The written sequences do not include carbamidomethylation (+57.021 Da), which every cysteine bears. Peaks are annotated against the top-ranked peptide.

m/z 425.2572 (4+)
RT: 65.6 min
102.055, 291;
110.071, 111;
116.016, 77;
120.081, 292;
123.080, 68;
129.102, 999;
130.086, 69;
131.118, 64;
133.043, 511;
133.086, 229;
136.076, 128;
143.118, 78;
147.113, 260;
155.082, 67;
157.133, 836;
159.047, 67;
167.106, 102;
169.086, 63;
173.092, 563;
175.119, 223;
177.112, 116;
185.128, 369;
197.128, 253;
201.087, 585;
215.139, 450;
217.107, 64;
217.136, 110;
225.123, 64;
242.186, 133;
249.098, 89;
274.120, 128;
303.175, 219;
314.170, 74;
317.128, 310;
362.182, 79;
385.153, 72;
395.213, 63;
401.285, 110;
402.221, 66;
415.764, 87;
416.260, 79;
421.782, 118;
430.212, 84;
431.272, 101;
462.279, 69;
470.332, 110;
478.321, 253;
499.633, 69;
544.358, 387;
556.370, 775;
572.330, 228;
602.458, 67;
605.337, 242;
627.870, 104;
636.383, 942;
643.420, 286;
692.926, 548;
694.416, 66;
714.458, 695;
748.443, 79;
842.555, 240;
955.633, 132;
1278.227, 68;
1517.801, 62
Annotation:
mz,ion
147.113,y1 +K
431.272,y3 +QR
544.358,y4 +L
643.420,y5 +V
714.458,y6 +A
842.555,y7 +K
421.782,y7(2+)
955.633,y8 +L
478.321,y8(2+)
556.370,y10(2+) +GV
636.383,y11(2+) +C
692.926,y12(2+) +L
462.279,y12(3+)
185.128,b2 +LA
314.170,b3 +E
129.102,y1-H2O
130.086,y1-NH3
627.870,y11-NH3(2+)
748.443,y13-H2O(2+)
157.133,a2
173.092,internal-AE-CO
201.087,internal-AE
242.186,internal-LK
274.120,internal-LC
317.128,internal-CGV
430.212,internal-LCGV
102.055,imm(E)
133.043,imm(C(cam))
What it could be: {"LAELCGVLKAVLQRK": "secure"}
PTMs: only the fixed ones
Chemical formula: C75H136N22O20S
Mass error: -1.5 ppm
Explained intensity: 69%
Cleavages seen: 11 of 14
Protein match: Importin-4 (IPO4, Q8TEX9)
Location: 793-807
Neutral mass: 1697.000 Da

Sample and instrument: The sample material stems from Homo sapiens. Experimental condition: material: ejaculated spermatozoa. Digestion of the proteins employed trypsin. Fragmentation = HCD.